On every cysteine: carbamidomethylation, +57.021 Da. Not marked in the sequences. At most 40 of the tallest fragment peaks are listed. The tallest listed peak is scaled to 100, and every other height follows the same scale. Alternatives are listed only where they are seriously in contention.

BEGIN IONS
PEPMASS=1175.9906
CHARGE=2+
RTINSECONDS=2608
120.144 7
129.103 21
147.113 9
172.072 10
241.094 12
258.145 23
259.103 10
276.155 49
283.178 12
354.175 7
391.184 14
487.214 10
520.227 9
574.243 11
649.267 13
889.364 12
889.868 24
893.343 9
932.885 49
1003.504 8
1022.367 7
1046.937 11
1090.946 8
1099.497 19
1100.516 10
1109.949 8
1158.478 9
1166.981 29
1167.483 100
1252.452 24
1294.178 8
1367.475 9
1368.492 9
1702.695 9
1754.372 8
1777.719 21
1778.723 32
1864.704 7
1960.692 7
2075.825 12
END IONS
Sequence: NGSLDSPGKQDTEEDEEEDEK
Assignment confidence: 0.99
Could also be: n/a
Mods: none
Elemental formula: C92H143N25O47
Monoisotopic mass: 2349.9568 Da
Error: +4.2 ppm
Intensity explained: 88%
Bond coverage: 13 of 20
From protein: Nuclear migration protein nudC (NUDC, Q9Y266)
Location: 134-154
Measured neutral mass: 2349.967 Da
Order taken from the database: N1-G2, L4-D5, P7-Q10, T12-E13, D15-E16
Interpreted peaks: 129.103 y1-H2O; 147.113 y1; 172.072 b2; 241.094 b3-H2O; 258.145 y2-H2O; 259.103 b3; 276.155 y2; 283.178 internal-PGK; 354.175 b4-H2O; 391.184 y3; 487.214 b5; 520.227 y4; 574.243 b6; 649.267 y5; 889.364 y15²⁺; 889.868 y15²⁺ 13C; 893.343 y7; 932.885 y16²⁺; 1022.367 y8; 1046.937 y18²⁺; 1099.497 b11; 1109.949 y20-H2O²⁺; 1166.981 parent-H2O²⁺; 1167.483 parent-NH3²⁺; 1252.452 y10; 1367.475 y11; 1702.695 b16; 1777.719 y15; 1778.723 y15 13C; 2075.825 b19

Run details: The sample comes from Homo sapiens. Sample details: material: cell line; strain: TOV112D. Proteins were digested with trypsin. Fragmentation: HCD.